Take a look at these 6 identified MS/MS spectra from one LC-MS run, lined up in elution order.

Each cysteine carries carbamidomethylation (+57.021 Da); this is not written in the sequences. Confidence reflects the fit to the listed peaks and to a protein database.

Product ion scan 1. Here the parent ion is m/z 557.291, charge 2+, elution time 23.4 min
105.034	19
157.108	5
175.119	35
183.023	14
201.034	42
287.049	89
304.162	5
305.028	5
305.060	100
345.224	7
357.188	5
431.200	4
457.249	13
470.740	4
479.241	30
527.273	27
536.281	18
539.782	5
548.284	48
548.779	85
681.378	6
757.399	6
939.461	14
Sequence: AERPAREER (0.99)
Chemical formula: C44H76N18O16
Backbone bonds with an ion: 5 of 8
From protein: Ribonuclease E (rne, Q9HZM8)
Fragment annotation: 175.119 y(1), 304.162 y(2), 757.399 y(6), 457.249 y(7) 2+, 357.188 b(3), 681.378 b(6), 939.461 b(8), 157.108 y(1)-H2O, 548.284 prec-H2O 2+, 548.779 prec-NH3 2+

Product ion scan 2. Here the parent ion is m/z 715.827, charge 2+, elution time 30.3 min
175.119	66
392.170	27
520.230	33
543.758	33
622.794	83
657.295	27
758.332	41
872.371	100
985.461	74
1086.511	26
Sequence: ADGTTLNTHQGCR (0.99)
Chemical formula: C55H91N21O22S
Backbone bonds with an ion: 8 of 12
From protein: PmbA protein (pmbA, Q9HVU9)
Fragment annotation: 175.119 y(1), 392.170 y(3), 520.230 y(4), 758.332 y(6), 872.371 y(7), 985.461 y(8), 1086.511 y(9), 543.758 y(9) 2+, 622.794 y(11) 2+

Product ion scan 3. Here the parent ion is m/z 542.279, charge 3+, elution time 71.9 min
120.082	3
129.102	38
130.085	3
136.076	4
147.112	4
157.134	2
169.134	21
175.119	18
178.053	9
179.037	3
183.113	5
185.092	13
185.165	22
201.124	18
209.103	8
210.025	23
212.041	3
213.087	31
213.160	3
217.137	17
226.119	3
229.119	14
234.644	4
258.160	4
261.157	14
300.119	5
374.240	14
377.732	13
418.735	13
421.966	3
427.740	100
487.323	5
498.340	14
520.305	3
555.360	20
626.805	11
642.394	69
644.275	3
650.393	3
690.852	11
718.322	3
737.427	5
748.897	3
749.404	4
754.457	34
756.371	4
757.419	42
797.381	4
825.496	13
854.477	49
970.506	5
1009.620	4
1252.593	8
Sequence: LMKPGSCNSYILNK (0.90)
Chemical formula: C70H117N19O21S2
Backbone bonds with an ion: 9 of 13
From protein: Osmotically inducible lipoprotein OsmE (osmE, Q9HUT7)
Fragment annotation: 147.112 y(1), 261.157 y(2), 374.240 y(3), 487.323 y(4), 650.393 y(5), 737.427 y(6), 1252.593 y(11), 626.805 y(11) 2+, 690.852 y(12) 2+, 756.371 y(13) 2+, 129.102 y(1)-H2O, 130.085 y(1)-NH3, 217.137 a(2), 136.076 imm. Y

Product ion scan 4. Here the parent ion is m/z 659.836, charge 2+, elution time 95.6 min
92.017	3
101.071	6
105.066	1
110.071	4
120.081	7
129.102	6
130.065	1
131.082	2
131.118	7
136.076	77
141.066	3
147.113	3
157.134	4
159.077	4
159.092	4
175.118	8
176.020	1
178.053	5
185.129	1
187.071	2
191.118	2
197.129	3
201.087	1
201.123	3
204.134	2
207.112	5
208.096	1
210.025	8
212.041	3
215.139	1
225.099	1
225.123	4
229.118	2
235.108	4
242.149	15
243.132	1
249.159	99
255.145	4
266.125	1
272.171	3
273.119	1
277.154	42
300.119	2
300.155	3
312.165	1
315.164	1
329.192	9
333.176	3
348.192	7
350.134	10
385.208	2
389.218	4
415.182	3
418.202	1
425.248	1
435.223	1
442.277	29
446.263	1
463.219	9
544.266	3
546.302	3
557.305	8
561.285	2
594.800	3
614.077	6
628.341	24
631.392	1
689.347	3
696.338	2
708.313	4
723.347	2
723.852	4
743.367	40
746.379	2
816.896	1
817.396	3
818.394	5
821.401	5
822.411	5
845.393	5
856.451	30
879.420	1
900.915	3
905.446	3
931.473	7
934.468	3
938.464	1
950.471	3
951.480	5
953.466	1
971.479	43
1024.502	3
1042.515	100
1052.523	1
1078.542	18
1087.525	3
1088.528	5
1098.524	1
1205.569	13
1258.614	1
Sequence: LYADLDADLGPR (0.99)
Chemical formula: C58H91N15O20
Backbone bonds with an ion: 11 of 11
From protein: Probable non-ribosomal peptide synthetase (PA2402, Q9I179)
Fragment annotation: 175.118 y(1), 272.171 y(2), 329.192 y(3), 442.277 y(4), 557.305 y(5), 628.341 y(6), 743.367 y(7), 856.451 y(8), 971.479 y(9), 1042.515 y(10), 1205.569 y(11), 277.154 b(2), 348.192 b(3), 463.219 b(4), 255.145 y(2)-NH3, 312.165 y(3)-NH3, 425.248 y(4)-NH3, 953.466 y(9)-H2O, 1024.502 y(10)-H2O, 249.159 a(2), 435.223 a(4), 159.077 internal-AD-CO, 187.071 internal-AD, 201.123 internal-DL-CO, 207.112 internal-YA-CO, 229.118 internal-DL, 235.108 internal-YA, 300.155 internal-ADL, 350.134 internal-YAD, 415.182 internal-ADLD, 136.076 imm. Y

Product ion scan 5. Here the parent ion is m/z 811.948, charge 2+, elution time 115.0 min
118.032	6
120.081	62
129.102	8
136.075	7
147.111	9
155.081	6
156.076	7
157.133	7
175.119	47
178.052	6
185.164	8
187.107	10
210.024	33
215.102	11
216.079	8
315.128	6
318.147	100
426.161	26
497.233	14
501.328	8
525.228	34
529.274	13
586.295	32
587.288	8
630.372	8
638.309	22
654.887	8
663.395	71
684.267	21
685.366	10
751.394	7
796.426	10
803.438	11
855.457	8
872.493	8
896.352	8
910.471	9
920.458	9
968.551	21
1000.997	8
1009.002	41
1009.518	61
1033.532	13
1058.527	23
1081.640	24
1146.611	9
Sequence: (-17.03)-QADQVLLLEEGRLR (0.99)
Chemical formula: C70H119N21O23
Backbone bonds with an ion: 8 of 13
From protein: Probable ATP-binding component of ABC transporter (PA4222, Q9HWG7)
Fragment annotation: 175.119 y(1), 501.328 y(4), 630.372 y(5), 872.493 y(7), 663.395 y(11) 2+, 426.161 b(4), 525.228 b(5), 638.309 b(6), 751.394 b(7), 855.457 y(7)-NH3, 968.551 y(8)-NH3, 1081.640 y(9)-NH3, 654.887 y(11)-NH3 2+, 155.081 a(2), 497.233 a(5), 803.438 prec-NH3 2+, 315.128 internal-ADQ

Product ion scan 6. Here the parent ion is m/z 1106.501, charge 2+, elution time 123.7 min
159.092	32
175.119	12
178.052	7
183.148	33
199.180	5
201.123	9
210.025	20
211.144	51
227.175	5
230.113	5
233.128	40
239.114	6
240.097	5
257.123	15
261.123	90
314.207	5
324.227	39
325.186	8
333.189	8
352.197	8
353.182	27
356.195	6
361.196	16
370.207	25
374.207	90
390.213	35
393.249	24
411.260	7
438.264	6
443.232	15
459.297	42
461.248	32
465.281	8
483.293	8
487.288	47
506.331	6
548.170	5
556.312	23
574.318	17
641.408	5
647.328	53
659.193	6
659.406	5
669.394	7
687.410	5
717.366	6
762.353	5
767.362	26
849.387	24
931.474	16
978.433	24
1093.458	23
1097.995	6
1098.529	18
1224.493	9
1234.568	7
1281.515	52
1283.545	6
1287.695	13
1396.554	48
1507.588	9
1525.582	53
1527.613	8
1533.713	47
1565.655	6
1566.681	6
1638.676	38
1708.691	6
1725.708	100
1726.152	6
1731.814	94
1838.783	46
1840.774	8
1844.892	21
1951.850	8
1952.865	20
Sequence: YPIISIEDGMDESDWAGWK (0.99)
Chemical formula: C100H142N22O33S
Backbone bonds with an ion: 16 of 18
From protein: Enolase (eno, Q9HXZ5)
Fragment annotation: 333.189 y(2), 390.213 y(3), 461.248 y(4), 647.328 y(5), 762.353 y(6), 849.387 y(7), 978.433 y(8), 1093.458 y(9), 1224.493 y(10), 1281.515 y(11), 1396.554 y(12), 1525.582 y(13), 1638.676 y(14), 1725.708 y(15), 1838.783 y(16), 1951.850 y(17), 261.123 b(2), 374.207 b(3), 487.288 b(4), 574.318 b(5), 687.410 b(6), 931.474 b(8), 1234.568 b(11), 1565.655 b(14), 1507.588 y(13)-H2O, 1708.691 y(15)-NH3, 356.195 b(3)-H2O, 556.312 b(5)-H2O, 669.394 b(6)-H2O, 233.128 a(2), 459.297 a(4), 659.406 a(6), 1097.995 prec-NH3 2+, 183.148 internal-PI-CO, 199.180 internal-II-CO, 201.123 internal-IS, 211.144 internal-PI, 227.175 internal-II, 314.207 internal-IIS, 324.227 internal-PII, 411.260 internal-PIIS, 159.092 imm. W

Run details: The sample comes from Pseudomonas aeruginosa PAO1. Cells lysed by sonication; protein precipitated with ammonium acetate in methanol, reduced, alkylated and digested with trypsin; nanoLC-MS/MS on an EASY-nLC 1000 with a Q Exactive Plus, label-free shotgun proteomics. Recorded for this sample: strain: PAO1; material: cell lysate; medium: iron-starvation medium. The protease here was trypsin.